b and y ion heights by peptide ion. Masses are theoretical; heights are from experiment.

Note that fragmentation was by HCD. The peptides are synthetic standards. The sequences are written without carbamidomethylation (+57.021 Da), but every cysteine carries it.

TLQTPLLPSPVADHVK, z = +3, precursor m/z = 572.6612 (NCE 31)
```
147.1128,160 (y1+)
215.1390,300 (b2+)
246.1812,20 (y2+)
343.1976,140 (b3+)
383.2163,580 (y7++)
426.7323,50 (y8++)
444.2453,180 (b4+)
475.2587,350 (y9++)
498.2671,10 (y4+)
531.8007,80 (y10++)
541.2980,60 (b5+)
569.3042,210 (y5+)
636.8691,200 (y12++)
654.3821,160 (b6+)
687.3930,80 (y13++)
765.4254,640 (y7+)
767.4662,110 (b7+)
852.4574,190 (y8+)
949.5101,1000 (y9+)
1062.5942,70 (y10+)
1272.7311,70 (y12+)
```

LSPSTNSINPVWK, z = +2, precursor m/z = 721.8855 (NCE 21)
```
147.1128,10 (y1+)
201.1234,20 (b2+)
333.1921,20 (y2+)
529.3133,30 (y4+)
621.8275,1000 (y11++)
643.3562,30 (y5+)
665.3435,60 (y12++)
756.4403,20 (y6+)
843.4723,20 (y7+)
957.5153,20 (y8+)
1058.5629,20 (y9+)
1242.6477,30 (y11+)
```

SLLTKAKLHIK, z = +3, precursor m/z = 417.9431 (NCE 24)
```
147.1128,30 (y1+)
201.1234,140 (b2+)
260.1969,10 (y2+)
397.2558,10 (y3+)
419.2871,50 (y7++)
469.8109,180 (y8++)
496.8162,10 (b9++)
510.3398,20 (y4+)
526.3530,1000 (y9++)
553.3582,10 (b10++)
582.8950,60 (y10++)
638.4348,10 (y5+)
709.4719,30 (y6+)
837.5669,10 (y7+)
```

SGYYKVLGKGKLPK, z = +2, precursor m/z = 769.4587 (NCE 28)
```
147.1128,50 (y1+)
244.1656,1000 (y2+)
308.1241,310 (b3+)
357.2496,150 (y3+)
471.1874,120 (b4+)
534.3686,90 (y10++)
542.3661,110 (y5+)
591.3375,60 (b11++)
599.2824,70 (b5+)
615.9003,180 (y11++)
647.8795,300 (b12++)
670.4610,60 (y6+)
696.4059,70 (b13++)
697.4319,70 (y12++)
698.3508,330 (b6+)
725.9427,30 (y13++)
727.4825,310 (y7+)
811.4349,220 (b7+)
840.5665,360 (y8+)
868.4564,50 (b8+)
939.6349,340 (y9+)
996.5513,60 (b9+)
1053.5728,20 (b10+)
1067.7300,140 (y10+)
1181.6677,150 (b11+)
1230.7932,20 (y11+)
1294.7518,490 (b12+)
```

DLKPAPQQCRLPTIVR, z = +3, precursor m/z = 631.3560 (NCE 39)
```
175.1190,290 (y1+)
229.1183,20 (b2+)
274.1874,20 (y2+)
507.7975,10 (y8++)
571.8268,10 (y9++)
585.3719,100 (y5+)
635.8561,30 (y10++)
684.3824,240 (y11++)
698.4559,50 (y6+)
719.9010,110 (y12++)
768.4274,1000 (y13++)
832.4749,30 (y14++)
```

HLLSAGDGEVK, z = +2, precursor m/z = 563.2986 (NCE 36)
```
147.1128,270 (y1+)
246.1812,310 (y2+)
251.1503,1000 (b2+)
364.2343,120 (b3+)
375.2238,30 (y3+)
432.2453,310 (y4+)
451.2664,40 (b4+)
522.3035,50 (b5+)
547.2722,50 (y5+)
579.3250,40 (b6+)
604.2937,140 (y6+)
675.3308,140 (y7+)
694.3519,70 (b7+)
751.3734,90 (b8+)
762.3629,300 (y8+)
875.4469,550 (y9+)
880.4159,200 (b9+)
979.4843,20 (b10+)
988.5309,200 (y10+)
```

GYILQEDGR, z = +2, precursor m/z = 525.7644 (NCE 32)
```
175.1190,40 (y1+)
221.0921,400 (b2+)
232.1404,280 (y2+)
302.6379,20 (y5++)
334.1761,300 (b3+)
347.1674,100 (y3+)
359.1799,40 (y6++)
415.7220,20 (y7++)
447.2602,20 (b4+)
476.2100,250 (y4+)
604.2686,690 (y5+)
717.3526,1000 (y6+)
830.4366,280 (y7+)
```

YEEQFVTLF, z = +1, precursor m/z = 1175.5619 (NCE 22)
```
293.1132,50 (b2+)
380.2180,10 (y3+)
422.1558,90 (b3+)
479.2864,20 (y4+)
550.2144,170 (b4+)
626.3548,80 (y5+)
697.2828,470 (b5+)
754.4134,60 (y6+)
796.3512,1000 (b6+)
883.4560,30 (y7+)
897.3989,530 (b7+)
1010.4829,950 (b8+)
```